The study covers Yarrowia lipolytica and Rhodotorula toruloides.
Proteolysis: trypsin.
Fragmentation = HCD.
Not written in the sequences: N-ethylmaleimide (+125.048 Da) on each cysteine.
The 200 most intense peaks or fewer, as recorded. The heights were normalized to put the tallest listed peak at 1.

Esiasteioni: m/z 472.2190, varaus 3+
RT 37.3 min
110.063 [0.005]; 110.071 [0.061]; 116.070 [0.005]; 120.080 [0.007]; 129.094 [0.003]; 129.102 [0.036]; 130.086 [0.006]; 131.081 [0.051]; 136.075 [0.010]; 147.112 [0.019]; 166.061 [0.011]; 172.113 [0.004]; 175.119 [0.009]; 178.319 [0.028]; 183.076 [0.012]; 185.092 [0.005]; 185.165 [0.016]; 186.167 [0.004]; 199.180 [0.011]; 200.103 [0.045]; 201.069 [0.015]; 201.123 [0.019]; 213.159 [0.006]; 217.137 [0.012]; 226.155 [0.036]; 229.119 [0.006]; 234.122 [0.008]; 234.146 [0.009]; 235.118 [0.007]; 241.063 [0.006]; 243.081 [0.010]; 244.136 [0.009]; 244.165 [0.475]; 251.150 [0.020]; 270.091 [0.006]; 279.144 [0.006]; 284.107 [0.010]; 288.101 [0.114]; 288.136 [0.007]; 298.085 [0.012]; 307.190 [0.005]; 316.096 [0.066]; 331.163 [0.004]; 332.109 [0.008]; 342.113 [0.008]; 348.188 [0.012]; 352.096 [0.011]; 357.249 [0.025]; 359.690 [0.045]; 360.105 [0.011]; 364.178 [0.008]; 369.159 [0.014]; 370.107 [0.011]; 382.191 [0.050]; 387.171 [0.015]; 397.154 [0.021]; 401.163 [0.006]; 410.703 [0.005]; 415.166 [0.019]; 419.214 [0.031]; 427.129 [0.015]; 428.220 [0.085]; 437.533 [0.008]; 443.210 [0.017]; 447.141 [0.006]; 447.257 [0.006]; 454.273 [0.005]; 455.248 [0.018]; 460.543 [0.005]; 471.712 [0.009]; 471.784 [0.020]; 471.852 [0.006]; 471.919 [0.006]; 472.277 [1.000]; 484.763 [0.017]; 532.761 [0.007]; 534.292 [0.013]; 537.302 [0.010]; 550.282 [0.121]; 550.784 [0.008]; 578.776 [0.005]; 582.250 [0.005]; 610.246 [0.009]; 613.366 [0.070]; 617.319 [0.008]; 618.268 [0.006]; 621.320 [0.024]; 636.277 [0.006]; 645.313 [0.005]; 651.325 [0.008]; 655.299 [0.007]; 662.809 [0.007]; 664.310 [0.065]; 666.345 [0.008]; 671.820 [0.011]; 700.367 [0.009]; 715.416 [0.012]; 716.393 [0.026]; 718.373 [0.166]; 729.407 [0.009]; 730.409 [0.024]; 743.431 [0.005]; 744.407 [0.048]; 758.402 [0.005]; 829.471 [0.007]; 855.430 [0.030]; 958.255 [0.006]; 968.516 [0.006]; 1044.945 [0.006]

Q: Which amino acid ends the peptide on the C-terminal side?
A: That is lysine (K).

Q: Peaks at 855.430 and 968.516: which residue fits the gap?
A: Peak-to-peak difference 113.086; matches leucine or isoleucine (L/I), residue mass 113.084.

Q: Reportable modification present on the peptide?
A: No reportable modification.

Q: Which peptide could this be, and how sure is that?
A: SCMIHPSSVNSK
Assignment confidence: confident, 99%

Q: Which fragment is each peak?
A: y7+ 718.37 | y10++ 550.28 | a2+ 288.10 | y8++ 428.22 | b2+ 316.10 | y11++ 664.31 | immonium H 110.07 | MIH internal 382.19 | y7++ 359.69 | y1-H2O+ 129.10 | y8-H2O++ 419.21 | y8+ 855.43 | y6+ 621.32 | y1+ 147.11 | y9++ 484.76 | y11+++ 443.21 | y5+ 534.29 | y3+ 348.19 | b2-H2O+ 298.09 | y2+ 234.15 | CMIH internal 610.25 | y7-H2O+ 700.37 | y10++ isotope 550.78 | y11-H2O++ 655.30 | y1-NH3+ 130.09 | b3+ 447.14 | y4+ 447.26 | y9+ 968.52 | b10-H2O++ 582.25 | y3-NH3+ 331.16